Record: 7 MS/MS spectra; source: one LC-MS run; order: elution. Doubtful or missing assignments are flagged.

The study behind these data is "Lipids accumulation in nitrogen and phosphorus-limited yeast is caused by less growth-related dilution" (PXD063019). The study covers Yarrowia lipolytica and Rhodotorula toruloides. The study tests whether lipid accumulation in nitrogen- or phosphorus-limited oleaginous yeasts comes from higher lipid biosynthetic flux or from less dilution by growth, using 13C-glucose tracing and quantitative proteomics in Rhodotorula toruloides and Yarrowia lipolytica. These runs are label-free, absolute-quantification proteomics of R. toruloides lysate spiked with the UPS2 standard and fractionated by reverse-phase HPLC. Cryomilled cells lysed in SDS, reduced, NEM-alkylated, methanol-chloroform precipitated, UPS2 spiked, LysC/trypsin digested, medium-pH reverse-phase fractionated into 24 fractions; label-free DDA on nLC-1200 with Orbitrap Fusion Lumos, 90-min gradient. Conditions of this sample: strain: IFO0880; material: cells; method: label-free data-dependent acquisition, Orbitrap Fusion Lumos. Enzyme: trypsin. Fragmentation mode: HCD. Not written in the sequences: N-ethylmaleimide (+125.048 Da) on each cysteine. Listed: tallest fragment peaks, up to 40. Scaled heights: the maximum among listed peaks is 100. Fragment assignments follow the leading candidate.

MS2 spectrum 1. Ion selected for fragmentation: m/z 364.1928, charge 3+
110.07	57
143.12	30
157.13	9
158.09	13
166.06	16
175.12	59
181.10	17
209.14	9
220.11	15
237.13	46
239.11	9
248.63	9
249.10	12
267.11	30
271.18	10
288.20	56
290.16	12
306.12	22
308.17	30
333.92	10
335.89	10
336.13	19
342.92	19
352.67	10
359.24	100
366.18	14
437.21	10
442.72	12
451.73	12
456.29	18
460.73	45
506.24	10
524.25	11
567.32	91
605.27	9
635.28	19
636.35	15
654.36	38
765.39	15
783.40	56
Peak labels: {"imm. H": 110.07, "a2": 143.12, "y1-NH3": 158.09, "y1": 175.12, "internal-VH-CO": 209.14, "internal-VH": 237.13, "internal-HE-CO": 239.11, "internal-HE-H2O": 249.10, "internal-HE": 267.11, "y2-NH3": 271.18, "y2": 288.20, "b3-H2O": 290.16, "b3": 308.17, "y3": 359.24, "internal-VHE": 366.18, "b4": 437.21, "y8-H2O++": 451.73, "y4": 456.29, "y8++": 460.73, "b5-H2O": 506.24, "b5": 524.25, "y5": 567.32, "b6": 635.28, "y6-H2O": 636.35, "y6": 654.36, "y7-H2O": 765.39, "y7": 783.40}
Potential peptides:
- AVHESQ(-nh3)PALR (90%)
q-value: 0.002

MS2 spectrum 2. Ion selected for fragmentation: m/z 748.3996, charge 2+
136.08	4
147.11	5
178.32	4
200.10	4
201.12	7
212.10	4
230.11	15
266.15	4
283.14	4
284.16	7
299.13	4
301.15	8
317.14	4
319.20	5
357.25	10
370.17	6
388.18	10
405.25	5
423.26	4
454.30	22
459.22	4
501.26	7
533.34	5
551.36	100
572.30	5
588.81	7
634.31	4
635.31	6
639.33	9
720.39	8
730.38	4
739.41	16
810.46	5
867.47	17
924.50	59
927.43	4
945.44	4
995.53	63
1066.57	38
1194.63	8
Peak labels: {"y1": 147.11, "internal-QA": 200.10, "b2": 201.12, "internal-TQ-H2O": 212.10, "internal-TQ": 230.11, "internal-TQA-H2O": 283.14, "b3-H2O": 284.16, "internal-STQ-H2O": 299.13, "internal-TQA": 301.15, "internal-STQ": 317.14, "y3": 357.25, "internal-STQA": 388.18, "internal-PPPL": 405.25, "y4": 454.30, "b5": 501.26, "y5": 551.36, "b6": 572.30, "y14-H2O++": 639.33, "y7": 739.41, "y8": 810.46, "y9": 867.47, "y10": 924.50, "b11-H2O": 927.43, "b11": 945.44, "y11": 995.53, "y12": 1066.57, "y13": 1194.63}
Potential peptides:
- LSTQAAGGAGMPPPLK (99%)
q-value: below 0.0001

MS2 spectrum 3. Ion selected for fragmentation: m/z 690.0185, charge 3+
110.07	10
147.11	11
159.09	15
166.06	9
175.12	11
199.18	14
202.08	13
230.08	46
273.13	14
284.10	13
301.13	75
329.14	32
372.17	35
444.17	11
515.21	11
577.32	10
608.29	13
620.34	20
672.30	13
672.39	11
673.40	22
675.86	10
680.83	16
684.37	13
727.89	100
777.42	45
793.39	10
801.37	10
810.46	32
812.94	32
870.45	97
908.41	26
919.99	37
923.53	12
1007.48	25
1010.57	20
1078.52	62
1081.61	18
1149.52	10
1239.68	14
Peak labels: {"imm. H": 110.07, "y1": 175.12, "a2": 202.08, "b2": 230.08, "b3": 329.14, "b4": 444.17, "b5": 515.21, "y12++": 620.34, "y6": 673.40, "y13-NH3++": 675.86, "y13++": 684.37, "y14++": 727.89, "y15++": 777.42, "y7": 810.46, "y16++": 812.94, "y17++": 870.45, "y18++": 919.99, "y9": 1010.57, "y10": 1081.61, "y12": 1239.68}
Potential peptides:
- NDVDAVSQSAASIHGQTLVR (99%)
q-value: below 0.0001

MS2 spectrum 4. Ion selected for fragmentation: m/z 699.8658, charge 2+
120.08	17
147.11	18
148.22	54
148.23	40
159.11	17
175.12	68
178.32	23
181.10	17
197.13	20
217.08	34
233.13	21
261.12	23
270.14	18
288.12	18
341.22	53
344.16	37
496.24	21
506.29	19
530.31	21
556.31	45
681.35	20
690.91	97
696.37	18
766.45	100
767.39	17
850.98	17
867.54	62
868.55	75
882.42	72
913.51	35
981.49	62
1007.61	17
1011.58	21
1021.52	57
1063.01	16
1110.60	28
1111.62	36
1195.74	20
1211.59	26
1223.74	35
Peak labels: {"imm. F": 120.08, "y1": 147.11, "b2": 217.08, "internal-APT": 270.14, "b3": 288.12, "y3": 341.22, "y5": 556.31, "y7": 766.45, "y8": 913.51, "y10": 1111.62}
Potential peptides:
- TDAPTFPLSQPPK (99%)
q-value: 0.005

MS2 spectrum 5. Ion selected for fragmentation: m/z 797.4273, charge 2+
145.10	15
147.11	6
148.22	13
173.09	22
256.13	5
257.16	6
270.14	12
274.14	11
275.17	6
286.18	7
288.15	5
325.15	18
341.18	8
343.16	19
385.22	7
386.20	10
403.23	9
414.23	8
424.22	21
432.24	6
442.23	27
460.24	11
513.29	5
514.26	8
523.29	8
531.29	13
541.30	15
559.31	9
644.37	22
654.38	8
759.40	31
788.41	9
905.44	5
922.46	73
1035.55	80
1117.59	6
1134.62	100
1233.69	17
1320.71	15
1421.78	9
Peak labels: {"a2": 145.10, "y1": 147.11, "b2": 173.09, "b3-H2O": 256.13, "y2-H2O": 257.16, "internal-TSV-H2O": 270.14, "b3": 274.14, "y2": 275.17, "internal-SVV": 286.18, "internal-TSV": 288.15, "b4-H2O": 343.16, "y3-H2O": 385.22, "y3-NH3": 386.20, "y3": 403.23, "a5": 432.24, "b5-H2O": 442.23, "b5": 460.24, "y4-NH3": 514.26, "y4": 531.29, "b6-H2O": 541.30, "b6": 559.31, "y5": 644.37, "b7-H2O": 654.38, "y6": 759.40, "y7-NH3": 905.44, "y7": 922.46, "y8": 1035.55, "y9-NH3": 1117.59, "y9": 1134.62, "y10": 1233.69, "y11": 1320.71, "y12": 1421.78}
Potential peptides:
- TATSVVLYDIQQQK (99%)
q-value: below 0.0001

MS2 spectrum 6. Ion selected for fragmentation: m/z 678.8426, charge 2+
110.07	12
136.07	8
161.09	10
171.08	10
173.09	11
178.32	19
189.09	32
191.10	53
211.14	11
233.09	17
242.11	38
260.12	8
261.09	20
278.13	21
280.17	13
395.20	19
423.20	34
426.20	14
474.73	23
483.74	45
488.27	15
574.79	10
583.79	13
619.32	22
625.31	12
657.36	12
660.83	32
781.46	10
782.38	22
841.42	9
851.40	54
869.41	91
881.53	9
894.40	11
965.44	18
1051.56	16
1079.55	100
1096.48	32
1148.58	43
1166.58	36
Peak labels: {"imm. H": 110.07, "imm. Y": 136.07, "internal-ST-CO": 161.09, "internal-ST-H2O": 171.08, "y2-H2O": 173.09, "internal-ST": 189.09, "y2": 191.10, "internal-PL": 211.14, "y3-H2O": 260.12, "y3": 278.13, "a4": 395.20, "b4": 423.20, "b8-H2O++": 426.20, "b9-H2O++": 474.73, "b9++": 483.74, "y5": 488.27, "b11-H2O++": 574.79, "b11++": 583.79, "b6": 619.32, "b12-H2O++": 625.31, "internal-PVYSPL": 657.36, "b7": 782.38, "a8": 841.42, "b8-H2O": 851.40, "b8": 869.41, "a10": 1051.56, "b10": 1079.55, "b11-H2O": 1148.58, "b11": 1166.58}
Potential peptides:
- DLGHPVYSPLSTA (99%)
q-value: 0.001

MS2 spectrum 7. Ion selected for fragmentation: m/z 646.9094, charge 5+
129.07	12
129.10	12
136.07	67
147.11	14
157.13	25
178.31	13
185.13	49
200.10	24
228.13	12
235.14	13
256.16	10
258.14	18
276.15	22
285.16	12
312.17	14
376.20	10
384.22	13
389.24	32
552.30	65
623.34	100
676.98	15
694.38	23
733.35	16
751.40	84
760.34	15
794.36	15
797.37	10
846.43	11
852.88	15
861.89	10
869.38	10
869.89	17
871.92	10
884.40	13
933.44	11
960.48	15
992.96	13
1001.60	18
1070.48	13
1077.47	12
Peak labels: {"internal-GA": 129.07, "y1-H2O": 129.10, "imm. Y": 136.07, "y1": 147.11, "a2": 157.13, "b2": 185.13, "internal-AQ": 200.10, "internal-LN": 228.13, "b3": 256.16, "y2-H2O": 258.14, "y2": 276.15, "internal-GLN": 285.16, "y5++": 312.17, "y7++": 376.20, "b4": 384.22, "y3": 389.24, "y4": 552.30, "y5": 623.34, "y19+++": 676.98, "y6": 694.38, "b7": 733.35, "y7": 751.40, "b8": 846.43, "y18++": 933.44, "b9": 960.48, "y20-H2O++": 1070.48}
Potential peptides:
- IAAQYEGLNLEYVETNPHAEGGVGAAYIEK and an aluminium ion in place of three protons (+23.958 Da), position not fixed by the fragments (45%)
- IAAQYEGLNLEYVETNPHAEGGVGAAYLEK and an aluminium ion in place of three protons (+23.958 Da), position not fixed by the fragments (45%)